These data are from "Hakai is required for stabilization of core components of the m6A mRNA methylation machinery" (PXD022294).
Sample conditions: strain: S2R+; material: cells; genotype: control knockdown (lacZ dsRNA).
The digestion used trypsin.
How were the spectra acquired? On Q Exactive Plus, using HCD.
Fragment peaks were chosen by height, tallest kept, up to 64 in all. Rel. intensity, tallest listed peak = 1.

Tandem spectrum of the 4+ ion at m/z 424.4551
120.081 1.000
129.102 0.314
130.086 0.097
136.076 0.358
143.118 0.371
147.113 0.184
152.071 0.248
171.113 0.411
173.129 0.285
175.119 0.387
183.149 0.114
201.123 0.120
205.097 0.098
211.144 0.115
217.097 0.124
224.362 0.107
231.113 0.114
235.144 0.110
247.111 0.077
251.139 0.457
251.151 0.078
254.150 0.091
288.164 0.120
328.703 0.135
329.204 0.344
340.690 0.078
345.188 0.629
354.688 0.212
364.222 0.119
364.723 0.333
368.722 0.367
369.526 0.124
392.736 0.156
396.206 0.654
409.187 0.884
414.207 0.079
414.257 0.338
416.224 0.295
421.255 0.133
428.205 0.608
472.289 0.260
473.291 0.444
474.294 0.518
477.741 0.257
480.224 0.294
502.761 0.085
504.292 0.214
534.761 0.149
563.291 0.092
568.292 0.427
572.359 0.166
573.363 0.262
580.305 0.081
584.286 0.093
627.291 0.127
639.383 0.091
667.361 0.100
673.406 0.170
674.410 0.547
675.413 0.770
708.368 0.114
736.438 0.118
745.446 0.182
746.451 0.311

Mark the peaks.
175.12 [y1 +R], 409.19 [y3 +SM(ox)], 205.10 [y3^2+], 480.22 [y4 +A], 627.29 [y5 +F], 708.37 [b6], 354.69 [b6^2+], 428.21 [b7^2+ +M(ox)], 477.74 [b8^2+ +V], 534.76 [b9^2+ +N], 345.19 [y3-CH4SO], 416.22 [y4-CH4SO], 563.29 [y5-CH4SO], 120.08 [Imm-F]

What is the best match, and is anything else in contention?
1. HKEVDVM(ox)VNFASM(ox)R: 99%

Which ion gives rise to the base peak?
m/z 120.081 is Imm-F: the immonium ion of phenylalanine.

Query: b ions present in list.
b6, b7, b8 and b9.

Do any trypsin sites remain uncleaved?
1 left uncut: after K2.

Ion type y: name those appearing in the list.
y1, y3, y4 and y5.